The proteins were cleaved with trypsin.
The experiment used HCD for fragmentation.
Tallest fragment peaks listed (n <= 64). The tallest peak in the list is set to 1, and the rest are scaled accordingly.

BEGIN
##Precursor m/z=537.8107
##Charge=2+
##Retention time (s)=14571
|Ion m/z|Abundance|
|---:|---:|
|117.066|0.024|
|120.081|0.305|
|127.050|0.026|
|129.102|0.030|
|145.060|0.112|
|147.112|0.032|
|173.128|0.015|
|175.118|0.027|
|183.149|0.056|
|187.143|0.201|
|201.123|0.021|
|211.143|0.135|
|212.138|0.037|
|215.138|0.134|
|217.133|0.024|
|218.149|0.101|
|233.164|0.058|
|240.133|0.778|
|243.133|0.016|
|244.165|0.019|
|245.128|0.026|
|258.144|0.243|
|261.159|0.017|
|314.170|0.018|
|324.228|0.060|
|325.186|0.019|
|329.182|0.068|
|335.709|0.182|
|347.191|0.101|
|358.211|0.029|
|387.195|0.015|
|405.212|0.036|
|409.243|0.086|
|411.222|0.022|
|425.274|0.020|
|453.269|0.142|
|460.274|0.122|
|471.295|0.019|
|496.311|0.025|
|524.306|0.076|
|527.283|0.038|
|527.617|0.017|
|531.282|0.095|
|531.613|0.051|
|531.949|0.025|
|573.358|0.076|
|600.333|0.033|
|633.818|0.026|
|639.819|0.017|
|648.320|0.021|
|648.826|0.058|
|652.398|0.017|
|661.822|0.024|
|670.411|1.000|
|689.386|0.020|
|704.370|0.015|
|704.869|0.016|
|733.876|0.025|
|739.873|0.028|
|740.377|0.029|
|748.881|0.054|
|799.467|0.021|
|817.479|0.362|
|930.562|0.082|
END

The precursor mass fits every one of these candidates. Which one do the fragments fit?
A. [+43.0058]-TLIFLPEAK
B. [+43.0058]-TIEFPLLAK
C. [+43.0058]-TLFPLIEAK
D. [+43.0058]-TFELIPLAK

[+43.0058]-TLFPLIEAK, listed as C.

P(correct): 0.99
Matched peaks: 147.11 y(1), 218.15 y(2), 347.19 y(3), 460.27 y(4), 573.36 y(5), 670.41 y(6), 335.71 y(6) 2+, 817.48 y(7), 409.24 y(7) 2+, 930.56 y(8), 145.06 b(1), 258.14 b(2), 405.21 b(3), 129.10 y(1)-H2O, 201.12 y(2)-NH3, 329.18 y(3)-H2O, 652.40 y(6)-H2O, 799.47 y(7)-H2O, 240.13 b(2)-H2O, 117.07 a(1), 183.15 internal PL-CO, 211.14 internal PL, 215.14 internal IE-CO, 217.13 internal FP-CO, 233.16 internal LF-CO, 243.13 internal IE, 245.13 internal FP, 261.16 internal LF, 314.17 internal IEA, 324.23 internal PLI, 358.21 internal LFP, 453.27 internal PLIE, 471.30 internal LFPL, 524.31 internal PLIEA, 120.08 Imm-F